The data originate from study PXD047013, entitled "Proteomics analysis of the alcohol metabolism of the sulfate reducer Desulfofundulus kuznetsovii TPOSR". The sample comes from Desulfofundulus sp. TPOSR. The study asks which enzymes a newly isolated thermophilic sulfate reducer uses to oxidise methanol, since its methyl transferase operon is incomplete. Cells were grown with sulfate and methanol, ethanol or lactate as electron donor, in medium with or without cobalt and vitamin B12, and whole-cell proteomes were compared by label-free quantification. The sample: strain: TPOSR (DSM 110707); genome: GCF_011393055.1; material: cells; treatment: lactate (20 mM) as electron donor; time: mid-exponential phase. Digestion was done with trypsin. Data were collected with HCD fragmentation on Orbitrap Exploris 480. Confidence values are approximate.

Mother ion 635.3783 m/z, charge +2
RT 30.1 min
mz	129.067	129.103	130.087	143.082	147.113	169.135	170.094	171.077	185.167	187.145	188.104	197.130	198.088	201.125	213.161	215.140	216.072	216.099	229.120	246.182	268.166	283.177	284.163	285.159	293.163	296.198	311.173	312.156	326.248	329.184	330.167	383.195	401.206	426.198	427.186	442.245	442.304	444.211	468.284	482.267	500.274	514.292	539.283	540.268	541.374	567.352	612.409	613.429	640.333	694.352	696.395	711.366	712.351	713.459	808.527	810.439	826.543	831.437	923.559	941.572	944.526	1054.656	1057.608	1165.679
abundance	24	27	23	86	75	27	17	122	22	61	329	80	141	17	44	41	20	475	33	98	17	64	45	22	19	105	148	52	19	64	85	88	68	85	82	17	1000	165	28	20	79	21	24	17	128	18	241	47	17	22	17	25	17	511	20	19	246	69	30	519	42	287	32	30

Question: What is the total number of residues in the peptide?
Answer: The peptide is 12 residues long.

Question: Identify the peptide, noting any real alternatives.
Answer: NTLDLTAVPVVK
Confidence in the match: 99%

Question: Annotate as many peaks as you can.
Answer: y1-H2O at 129.103 | y1-NH3 at 130.087 | y1 at 147.113 | int VP-CO at 169.135 | int TL-CO at 187.145 | a2 at 188.104 | int VP at 197.130 | b2-H2O at 198.088 | int LD-CO at 201.125 | int TL at 215.140 | b2 at 216.099 | int LD at 229.120 | y2 at 246.182 | int AVP at 268.166 | int VPV at 296.198 | b3-H2O at 311.173 | b3-NH3 at 312.156 | b3 at 329.184 | int TLD at 330.167 | int DLTA at 401.206 | b4-H2O at 426.198 | b4-NH3 at 427.186 | y4 at 442.304 | b4 at 444.211 | b5-H2O at 539.283 | b5-NH3 at 540.268 | y5 at 541.374 | y6 at 612.409 | b6-H2O at 640.333 | b7-H2O at 711.366 | b7-NH3 at 712.351 | y7 at 713.459 | y8-H2O at 808.527 | b8-H2O at 810.439 | y8 at 826.543 | y9-H2O at 923.559 | y9 at 941.572 | y10 at 1054.656
Likely also present: LVLLGSEAAAVAR/2 at m/z 635.38, with b2 at 213.161 | b3 at 326.248 | y9 at 831.437 | y10 at 944.526 | y11 at 1057.608